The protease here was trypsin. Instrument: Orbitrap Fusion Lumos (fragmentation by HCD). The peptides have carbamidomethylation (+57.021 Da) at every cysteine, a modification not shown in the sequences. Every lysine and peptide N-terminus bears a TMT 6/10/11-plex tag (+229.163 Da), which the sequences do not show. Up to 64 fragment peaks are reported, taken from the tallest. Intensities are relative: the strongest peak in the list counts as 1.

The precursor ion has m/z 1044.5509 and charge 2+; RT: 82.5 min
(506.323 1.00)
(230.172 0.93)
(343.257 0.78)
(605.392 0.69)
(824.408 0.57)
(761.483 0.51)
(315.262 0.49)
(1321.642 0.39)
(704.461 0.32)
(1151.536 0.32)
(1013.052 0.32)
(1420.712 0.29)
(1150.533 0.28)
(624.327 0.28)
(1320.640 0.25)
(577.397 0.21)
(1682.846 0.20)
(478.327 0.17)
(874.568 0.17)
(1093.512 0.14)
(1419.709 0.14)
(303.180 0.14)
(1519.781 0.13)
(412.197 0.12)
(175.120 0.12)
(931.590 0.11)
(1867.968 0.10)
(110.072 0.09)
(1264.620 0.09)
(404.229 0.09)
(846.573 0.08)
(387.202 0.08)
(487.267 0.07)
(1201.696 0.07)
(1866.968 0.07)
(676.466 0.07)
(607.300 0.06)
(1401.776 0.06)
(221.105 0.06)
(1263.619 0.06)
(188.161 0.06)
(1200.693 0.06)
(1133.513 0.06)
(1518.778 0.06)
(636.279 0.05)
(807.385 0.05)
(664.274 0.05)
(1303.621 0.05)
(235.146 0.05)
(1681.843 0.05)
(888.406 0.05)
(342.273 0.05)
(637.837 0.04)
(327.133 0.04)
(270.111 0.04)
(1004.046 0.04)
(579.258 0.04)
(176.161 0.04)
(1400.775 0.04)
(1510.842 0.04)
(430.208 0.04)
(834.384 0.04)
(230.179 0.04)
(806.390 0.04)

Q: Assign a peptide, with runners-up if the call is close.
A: IYVVGIGPGDAEHM[+15.9949]TQR (prob. 0.99)

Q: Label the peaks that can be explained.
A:
110.072  immonium H
175.120  y1
230.172  whole tag
270.111  int(PGD)
303.180  y2
315.262  a1
327.133  int(GPGD)
343.257  b1
387.202  y3-NH3
404.229  y3
478.327  a2
487.267  y4-CH4SO
506.323  b2
577.397  a3
579.258  y10++
605.392  b3
624.327  y5-CH4SO
676.466  a4
704.461  b4
761.483  b5
824.408  y7-CH4SO
846.573  a6
874.568  b6
888.406  y7
931.590  b7
1093.512  y10-CH4SO
1150.533  y11-CH4SO
1151.536  y11-CH4SO isotope
1200.693  b10
1201.696  b10 isotope
1263.619  y12-CH4SO
1264.620  y12-CH4SO isotope
1320.640  y13-CH4SO
1321.642  y13-CH4SO isotope
1400.775  b12
1401.776  b12 isotope
1419.709  y14-CH4SO
1518.778  y15-CH4SO
1681.843  y16-CH4SO